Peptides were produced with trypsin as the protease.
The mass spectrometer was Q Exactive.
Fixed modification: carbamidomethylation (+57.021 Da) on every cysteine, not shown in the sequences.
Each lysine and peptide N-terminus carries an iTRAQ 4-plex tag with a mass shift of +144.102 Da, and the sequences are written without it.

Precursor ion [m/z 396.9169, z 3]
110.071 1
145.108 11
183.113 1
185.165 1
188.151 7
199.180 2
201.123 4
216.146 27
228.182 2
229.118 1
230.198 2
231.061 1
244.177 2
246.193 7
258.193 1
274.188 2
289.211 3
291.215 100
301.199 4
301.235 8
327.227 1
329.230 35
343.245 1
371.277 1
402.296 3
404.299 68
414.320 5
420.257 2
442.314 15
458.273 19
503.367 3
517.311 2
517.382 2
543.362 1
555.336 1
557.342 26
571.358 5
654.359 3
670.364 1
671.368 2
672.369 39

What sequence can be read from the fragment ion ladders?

With a charge of 3+, the precursor at m/z 396.9169 amounts to 1187.729 Da as a neutral molecule.

We read the y series from the C-terminus, starting from water plus a proton (19.018):
y1 291.215: +272.197 = K(+144.10)
y2 404.299: +113.084 = L/I
y3 517.382: +113.083 = L/I
Remaining mass between the last y ion and MH+: 671.35 = an unread stretch

Start at 1.007 (a proton) and follow the b series from the N-terminus:
b1 216.146: +215.139 = A with the terminal +144.10
b2 329.230: +113.084 = L/I
b3 442.314: +113.084 = L/I
b4 557.342: +115.028 = D
b5 672.369: +115.027 = D
From the final b ion to the whole peptide (MH+ minus water): 498.36 = an unread stretch

Record: peptide AILDDLLK, matched; mass 1187.737 Da, calculated. Telling L from I takes more than these masses.

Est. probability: 90%
Peak labels:
- y1, 291.215
- y2, 404.299
- b5, 672.369
- b2, 329.230
- b1, 216.146
- b4, 557.342
- b3, 442.314
- cleaved tag, 145.108
- a2, 301.235
- a1, 188.151
- a3, 414.320
- internal-LD-CO, 201.123
- b5-H2O, 654.359
- y3, 517.382
- y1-NH3, 274.188
- internal-LD, 229.118
- internal-DD, 231.061